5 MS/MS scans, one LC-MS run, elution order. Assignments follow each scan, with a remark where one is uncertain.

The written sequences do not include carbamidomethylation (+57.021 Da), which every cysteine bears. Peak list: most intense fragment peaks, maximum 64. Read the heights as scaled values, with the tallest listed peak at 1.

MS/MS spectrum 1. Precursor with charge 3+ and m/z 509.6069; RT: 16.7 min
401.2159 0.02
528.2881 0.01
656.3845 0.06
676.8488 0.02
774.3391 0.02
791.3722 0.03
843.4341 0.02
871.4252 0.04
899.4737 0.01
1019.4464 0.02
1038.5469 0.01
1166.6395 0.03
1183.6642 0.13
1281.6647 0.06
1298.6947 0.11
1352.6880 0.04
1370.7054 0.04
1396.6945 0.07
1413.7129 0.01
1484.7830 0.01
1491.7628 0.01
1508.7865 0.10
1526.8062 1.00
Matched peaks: 401.22 [y(3) +PER], 656.38 [y(5) +VR], 899.47 [y(7) +NE], 528.29 [y(8) 2+ +R], 1183.66 [y(9) +K], 1298.69 [y(10) +N(+0.98)], 1413.71 [y(11) +D], 871.43 [b(7)], 1352.69 [b(11)], 676.85 [b(11) 2+], 1038.55 [y(8)-NH3], 1166.64 [y(9)-NH3], 1281.66 [y(10)-NH3], 1396.69 [y(11)-NH3], 843.43 [a(7)], 1526.81 [precursor]
Proposed peptide: LDN(+0.98)KRNEVRPER
Estimated probability: 99%

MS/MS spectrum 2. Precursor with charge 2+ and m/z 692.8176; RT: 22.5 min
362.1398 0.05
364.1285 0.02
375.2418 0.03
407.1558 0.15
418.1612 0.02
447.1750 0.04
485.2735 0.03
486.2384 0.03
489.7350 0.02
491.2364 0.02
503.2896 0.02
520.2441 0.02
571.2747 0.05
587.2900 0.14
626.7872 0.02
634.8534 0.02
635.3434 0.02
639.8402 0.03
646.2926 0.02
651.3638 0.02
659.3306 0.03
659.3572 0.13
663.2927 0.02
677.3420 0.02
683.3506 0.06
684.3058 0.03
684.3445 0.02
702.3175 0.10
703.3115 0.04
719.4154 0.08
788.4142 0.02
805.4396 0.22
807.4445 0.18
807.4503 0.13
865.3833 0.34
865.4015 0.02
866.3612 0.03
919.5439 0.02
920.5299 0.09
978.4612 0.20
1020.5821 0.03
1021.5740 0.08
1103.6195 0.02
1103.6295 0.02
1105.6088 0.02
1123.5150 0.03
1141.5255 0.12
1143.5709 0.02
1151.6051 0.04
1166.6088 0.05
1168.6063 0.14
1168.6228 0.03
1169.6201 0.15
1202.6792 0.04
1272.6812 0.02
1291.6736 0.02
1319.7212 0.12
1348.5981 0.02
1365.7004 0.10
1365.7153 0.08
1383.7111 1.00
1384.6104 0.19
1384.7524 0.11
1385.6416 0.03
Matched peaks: 486.24 [y(4)], 587.29 [y(5) +T], 702.32 [y(6) +D], 865.38 [y(7) +Y], 978.46 [y(8) +L], 489.74 [y(8) 2+], 1141.53 [y(9) +Y], 571.27 [y(9) 2+], 407.16 [b(3) +NQ(+0.98)Y], 520.24 [b(4) +L], 1123.52 [y(9)-H2O], 626.79 [y(10)-H2O 2+], 684.31 [precursor-NH3 2+], 1384.61 [precursor]
Proposed peptide: NQ(+0.98)YLYDTSHSR
Estimated probability: 65%
Next best: N(+0.98)QYLYDTSHSR [30%]

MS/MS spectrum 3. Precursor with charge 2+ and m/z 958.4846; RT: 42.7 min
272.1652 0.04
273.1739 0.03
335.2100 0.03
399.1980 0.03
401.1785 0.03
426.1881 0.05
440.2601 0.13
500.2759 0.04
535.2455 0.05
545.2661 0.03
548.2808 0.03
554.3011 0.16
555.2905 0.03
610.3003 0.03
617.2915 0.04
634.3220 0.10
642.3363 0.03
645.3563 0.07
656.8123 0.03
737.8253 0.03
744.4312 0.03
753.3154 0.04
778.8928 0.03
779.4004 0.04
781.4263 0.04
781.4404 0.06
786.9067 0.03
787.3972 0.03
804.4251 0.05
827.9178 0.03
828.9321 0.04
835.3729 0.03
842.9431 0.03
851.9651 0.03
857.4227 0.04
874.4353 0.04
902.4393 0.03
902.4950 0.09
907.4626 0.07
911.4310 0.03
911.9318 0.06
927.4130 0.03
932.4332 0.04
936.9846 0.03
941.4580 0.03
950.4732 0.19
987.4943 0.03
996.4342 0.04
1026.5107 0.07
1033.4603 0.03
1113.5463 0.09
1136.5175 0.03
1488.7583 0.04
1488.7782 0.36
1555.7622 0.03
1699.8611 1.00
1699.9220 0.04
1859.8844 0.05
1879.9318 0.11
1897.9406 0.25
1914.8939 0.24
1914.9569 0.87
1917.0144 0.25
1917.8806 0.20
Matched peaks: 645.36 [y(6)], 744.43 [y(7) +V], 902.50 [y(9) +GT], 1488.78 [y(14)], 1699.86 [y(16) +PN], 907.46 [y(17) 2+ +N], 753.32 [b(7)], 996.43 [b(9)-NH3], 1914.96 [precursor]
Proposed peptide: TNPNPN(+0.98)NFLGTVGNVEVK selected as M+1
Estimated probability: 30%

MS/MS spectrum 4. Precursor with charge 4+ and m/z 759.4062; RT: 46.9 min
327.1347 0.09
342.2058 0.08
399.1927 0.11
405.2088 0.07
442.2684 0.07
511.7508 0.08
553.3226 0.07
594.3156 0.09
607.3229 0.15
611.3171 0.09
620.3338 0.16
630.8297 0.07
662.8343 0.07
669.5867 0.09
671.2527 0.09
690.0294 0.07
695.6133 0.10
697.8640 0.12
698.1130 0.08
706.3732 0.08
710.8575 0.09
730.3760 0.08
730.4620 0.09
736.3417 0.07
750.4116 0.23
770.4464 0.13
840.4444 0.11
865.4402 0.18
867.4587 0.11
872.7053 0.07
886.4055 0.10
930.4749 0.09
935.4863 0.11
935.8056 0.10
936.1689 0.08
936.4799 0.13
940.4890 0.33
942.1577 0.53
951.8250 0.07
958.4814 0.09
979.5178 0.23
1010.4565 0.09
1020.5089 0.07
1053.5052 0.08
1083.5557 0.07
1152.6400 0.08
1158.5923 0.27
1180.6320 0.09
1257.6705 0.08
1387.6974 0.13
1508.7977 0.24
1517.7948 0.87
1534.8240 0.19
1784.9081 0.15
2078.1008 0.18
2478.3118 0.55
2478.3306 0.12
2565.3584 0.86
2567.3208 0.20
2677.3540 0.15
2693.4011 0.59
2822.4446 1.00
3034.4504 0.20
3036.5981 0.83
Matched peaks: 1158.59 [y(10)], 1257.67 [y(11) +V], 2478.31 [y(21)], 2565.36 [y(22) +S], 2693.40 [y(23) +Q], 2822.44 [y(24) +E], 342.21 [b(3) +VLE], 930.47 [b(24) 3+], 1083.56 [y(9)-H2O], 620.33 [y(11)-H2O 2+], 750.41 [b(7)-NH3], 865.44 [b(8)-NH3], 1517.79 [precursor 2+]
Proposed peptide: VLEQSPLDRLQQ(+0.98)QIQVGNDWTNKPVK
Estimated probability: 10%
Next best: VLEQSPLDRLQQQ(+0.98)IQVGNDWTNKPVK [10%]; VLEQ(+0.98)SPLDRLQQQIQVGNDWTNKPVK [5%]; VLEQSPLDRLQ(+0.98)QQIQVGNDWTNKPVK [5%]

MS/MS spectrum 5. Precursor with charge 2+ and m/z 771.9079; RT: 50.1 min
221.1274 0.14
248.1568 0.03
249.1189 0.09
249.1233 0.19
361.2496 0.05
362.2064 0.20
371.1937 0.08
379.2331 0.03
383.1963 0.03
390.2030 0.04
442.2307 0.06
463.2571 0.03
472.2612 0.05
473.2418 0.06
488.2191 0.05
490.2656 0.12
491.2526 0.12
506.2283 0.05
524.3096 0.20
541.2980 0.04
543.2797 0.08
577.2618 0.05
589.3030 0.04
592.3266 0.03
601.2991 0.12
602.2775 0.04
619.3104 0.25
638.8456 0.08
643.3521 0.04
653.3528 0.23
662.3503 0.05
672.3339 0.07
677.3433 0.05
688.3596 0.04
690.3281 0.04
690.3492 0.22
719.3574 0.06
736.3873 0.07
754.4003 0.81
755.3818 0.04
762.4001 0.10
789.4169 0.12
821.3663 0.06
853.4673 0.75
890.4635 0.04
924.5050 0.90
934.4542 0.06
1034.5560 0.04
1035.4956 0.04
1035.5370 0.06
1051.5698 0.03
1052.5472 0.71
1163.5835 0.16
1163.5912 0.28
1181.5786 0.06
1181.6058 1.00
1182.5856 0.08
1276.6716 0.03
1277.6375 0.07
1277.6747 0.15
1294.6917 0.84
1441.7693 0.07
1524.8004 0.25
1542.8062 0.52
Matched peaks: 248.16 [y(2) +TK], 361.25 [y(3) +I], 524.31 [y(4) +Y], 653.35 [y(5) +E], 754.40 [y(6) +T], 853.47 [y(7) +V], 924.51 [y(8) +A], 1181.61 [y(10) +Q(+0.98)Q], 1294.69 [y(11) +I], 1441.77 [y(12) +F], 249.12 [b(2) +TF], 362.21 [b(3) +I], 491.25 [b(4) +Q(+0.98)], 619.31 [b(5) +Q], 690.35 [b(6) +A], 789.42 [b(7) +V], 890.46 [b(8) +T], 1182.59 [b(10) +EY], 736.39 [y(6)-H2O], 1034.56 [y(9)-H2O], 1035.54 [y(9)-NH3], 1163.59 [y(10)-H2O], 1276.67 [y(11)-H2O], 1277.67 [y(11)-NH3], 638.85 [y(11)-H2O 2+], 473.24 [b(4)-H2O], 601.30 [b(5)-H2O], 602.28 [b(5)-NH3], 672.33 [b(6)-H2O], 1277.64 [b(11)-H2O], 221.13 [a(2)], 463.26 [a(4)], 662.35 [a(6)], 1542.81 [precursor], 371.19 [internal-IQ(+0.98)Q], 390.20 [internal-FIQ(+0.98)], 442.23 [internal-IQ(+0.98)QA]
Proposed peptide: TFIQ(+0.98)QAVTEYITK
Estimated probability: 99%

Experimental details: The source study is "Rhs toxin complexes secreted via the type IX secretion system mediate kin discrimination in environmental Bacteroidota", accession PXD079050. The sample analysed here came from Chryseobacterium nematophagum. Sample conditions: material: culture supernatant (secreted proteins); genotype: wild type; time: overnight culture; extract: TCA precipitation. Enzyme used for proteolysis: trypsin. The mass spectrometer used for acquisition was timsTOF HT.